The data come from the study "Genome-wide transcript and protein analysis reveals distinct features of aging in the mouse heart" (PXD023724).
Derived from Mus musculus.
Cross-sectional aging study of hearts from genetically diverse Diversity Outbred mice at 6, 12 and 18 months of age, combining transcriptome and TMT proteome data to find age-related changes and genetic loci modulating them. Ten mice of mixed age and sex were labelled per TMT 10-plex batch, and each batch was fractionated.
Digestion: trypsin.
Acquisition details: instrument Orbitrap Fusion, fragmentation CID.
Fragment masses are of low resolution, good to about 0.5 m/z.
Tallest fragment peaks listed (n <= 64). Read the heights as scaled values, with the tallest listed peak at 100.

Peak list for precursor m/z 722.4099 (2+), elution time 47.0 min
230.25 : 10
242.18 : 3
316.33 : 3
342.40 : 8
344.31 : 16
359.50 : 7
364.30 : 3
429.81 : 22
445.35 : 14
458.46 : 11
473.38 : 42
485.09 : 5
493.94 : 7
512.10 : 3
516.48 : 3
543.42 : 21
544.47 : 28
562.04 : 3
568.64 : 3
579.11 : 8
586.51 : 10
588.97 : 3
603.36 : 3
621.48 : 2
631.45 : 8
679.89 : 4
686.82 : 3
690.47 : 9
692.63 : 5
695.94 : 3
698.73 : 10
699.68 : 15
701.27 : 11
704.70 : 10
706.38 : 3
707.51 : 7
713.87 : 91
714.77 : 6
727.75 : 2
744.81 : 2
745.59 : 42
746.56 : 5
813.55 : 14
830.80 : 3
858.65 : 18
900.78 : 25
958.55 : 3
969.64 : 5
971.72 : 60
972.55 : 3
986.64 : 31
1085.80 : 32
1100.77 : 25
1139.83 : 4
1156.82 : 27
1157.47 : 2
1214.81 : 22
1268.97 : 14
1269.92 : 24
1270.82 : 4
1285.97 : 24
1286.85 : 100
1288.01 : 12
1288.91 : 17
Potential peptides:
  [TMT6plex]-NEASNLQVAIR (firm)
Mods: a TMT 6/10/11-plex tag on the N-terminus | Elemental formula: C58[13C]4H107N18[15N]O20 | Calculated monoisotopic mass: 1442.8044 Da | Error: +0.6 ppm | Cleavages seen: 10 of 10 | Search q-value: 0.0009 | Protein: NADH dehydrogenase [ubiquinone] flavoprotein 1, mitochondrial (Ndufv1, Q91YT0) | Precursor neutral mass: 1442.805 Da | Specificity: one end was not made by the enzyme | Order taken from the database: none
Fragment annotation:
mz,ion
316.33,a(1)
342.40,y(3)-NH3
344.31,b(1)
359.50,y(3)
445.35,a(2)
458.46,y(4)
473.38,b(2)
516.48,a(3)
544.47,b(3)
586.51,y(5)
631.45,b(4)
699.68,y(6)
713.87,precursor-H2O^2
745.59,b(5)
746.56,b(5) M+1
813.55,y(7)
858.65,b(6)
900.78,y(8)
969.64,b(7)-NH3
971.72,y(9)
972.55,y(9) M+1
986.64,b(7)
1085.80,b(8)
1100.77,y(10)
1139.83,b(9)-NH3
1156.82,b(9)
1269.92,b(10)
1270.82,b(10) M+1